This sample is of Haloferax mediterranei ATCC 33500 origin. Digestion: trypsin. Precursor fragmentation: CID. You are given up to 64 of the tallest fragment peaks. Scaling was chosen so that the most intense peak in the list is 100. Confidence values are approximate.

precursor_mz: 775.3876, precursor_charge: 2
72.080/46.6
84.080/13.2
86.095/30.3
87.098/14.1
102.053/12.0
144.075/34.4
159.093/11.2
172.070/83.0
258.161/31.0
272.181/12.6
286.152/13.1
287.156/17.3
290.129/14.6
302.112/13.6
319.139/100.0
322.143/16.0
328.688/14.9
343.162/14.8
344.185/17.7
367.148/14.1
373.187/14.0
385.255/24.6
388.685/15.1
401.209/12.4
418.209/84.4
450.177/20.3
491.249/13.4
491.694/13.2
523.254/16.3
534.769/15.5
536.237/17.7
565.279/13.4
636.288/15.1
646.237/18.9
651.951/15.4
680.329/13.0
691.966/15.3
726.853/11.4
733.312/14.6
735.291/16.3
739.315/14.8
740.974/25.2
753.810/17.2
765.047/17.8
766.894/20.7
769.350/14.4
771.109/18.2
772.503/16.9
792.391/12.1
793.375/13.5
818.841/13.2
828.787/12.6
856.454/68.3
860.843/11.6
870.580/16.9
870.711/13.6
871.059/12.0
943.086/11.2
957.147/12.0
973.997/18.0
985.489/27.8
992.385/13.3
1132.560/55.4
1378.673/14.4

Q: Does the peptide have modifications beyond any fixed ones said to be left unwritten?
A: Yes. Modification list: carbamylation on the N-terminus.

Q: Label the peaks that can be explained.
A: 319.14 (b2) | 418.21 (b3) | 172.07 (b1) | 856.45 (y8) | 1132.56 (y10) | 72.08 (Imm-V) | 144.08 (a1) | 86.10 (Imm-L/I) | 985.49 (y9) | 385.26 (y3) | 523.25 (internal-FVFE) | 343.16 (internal-PGTS) | 1378.67 (y12) | 302.11 (b2-NH3) | 565.28 (b4)

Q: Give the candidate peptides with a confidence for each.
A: (carb)-QFVFEPGTSEPLR
Estimated probability: 0.90
Competing matches: none close

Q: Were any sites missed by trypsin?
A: The peptide contains none.

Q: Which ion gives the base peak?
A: Peak at m/z 319.139, assigned b2: the first 2 residues (QF), charge 1+.